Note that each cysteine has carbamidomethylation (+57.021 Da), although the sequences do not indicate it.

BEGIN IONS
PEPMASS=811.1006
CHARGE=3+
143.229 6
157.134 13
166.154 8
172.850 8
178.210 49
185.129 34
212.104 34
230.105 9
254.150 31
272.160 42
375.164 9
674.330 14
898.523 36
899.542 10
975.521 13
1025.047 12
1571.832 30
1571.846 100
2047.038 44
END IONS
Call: LASLPNYTPPHLNDPLLEGELK (90%)
Precursor mass error: +0.2 ppm
Share of listed intensity explained: 71%
Bond coverage: 5 of 21
Stretches of unproven order: L1-A2, P5-T8, P9-D14, P15-K22
Annotation:
898.52: y(8)
1571.85: y(14)
2047.04: y(18)
185.13: b(2) +LA
272.16: b(3) +S
254.15: b(3)-H2O
157.13: a(2)
212.10: internal-PN
375.16: internal-PNY
674.33: internal-PPHLND

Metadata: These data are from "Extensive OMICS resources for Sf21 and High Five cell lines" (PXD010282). Organisms in this study: Spodoptera frugiperda and Trichoplusia ni. Digestion protease: trypsin. Charge deconvolution was applied to those fragments whose charge was readable.